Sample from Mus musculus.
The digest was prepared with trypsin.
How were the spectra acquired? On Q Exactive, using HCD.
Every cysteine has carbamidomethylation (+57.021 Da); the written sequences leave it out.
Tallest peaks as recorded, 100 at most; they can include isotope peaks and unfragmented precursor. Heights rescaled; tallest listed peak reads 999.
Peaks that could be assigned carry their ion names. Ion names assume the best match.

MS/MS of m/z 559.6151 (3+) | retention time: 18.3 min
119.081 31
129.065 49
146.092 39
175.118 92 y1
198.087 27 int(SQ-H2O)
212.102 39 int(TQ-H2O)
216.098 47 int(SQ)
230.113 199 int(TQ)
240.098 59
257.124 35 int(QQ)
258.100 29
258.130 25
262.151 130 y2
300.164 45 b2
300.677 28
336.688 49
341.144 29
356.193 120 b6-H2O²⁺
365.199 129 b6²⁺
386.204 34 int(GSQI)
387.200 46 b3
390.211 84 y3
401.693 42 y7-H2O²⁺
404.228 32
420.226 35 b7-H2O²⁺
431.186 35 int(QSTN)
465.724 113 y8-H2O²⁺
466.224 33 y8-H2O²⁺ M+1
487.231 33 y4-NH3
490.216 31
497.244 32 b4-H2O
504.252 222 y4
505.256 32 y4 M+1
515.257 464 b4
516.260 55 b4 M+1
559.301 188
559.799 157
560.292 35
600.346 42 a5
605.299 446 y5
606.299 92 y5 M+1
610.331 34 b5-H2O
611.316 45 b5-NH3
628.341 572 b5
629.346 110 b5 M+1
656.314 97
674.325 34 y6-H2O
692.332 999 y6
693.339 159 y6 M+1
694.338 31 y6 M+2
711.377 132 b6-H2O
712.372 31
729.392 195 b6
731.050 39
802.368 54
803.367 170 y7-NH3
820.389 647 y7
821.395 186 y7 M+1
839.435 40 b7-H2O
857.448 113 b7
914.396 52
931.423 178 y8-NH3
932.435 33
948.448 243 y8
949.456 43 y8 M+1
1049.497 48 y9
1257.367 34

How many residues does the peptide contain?
A total of 14 residues.

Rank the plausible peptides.
1. K[GG]GSQITQQSTNQSR (prob. 99%)

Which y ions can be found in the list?
y1, y2, y3, y4, y5, y6, y7, y8 and y9.

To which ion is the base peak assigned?
mz=692.332; ion=y6; description=the last 6 residues (STNQSR), charge 1+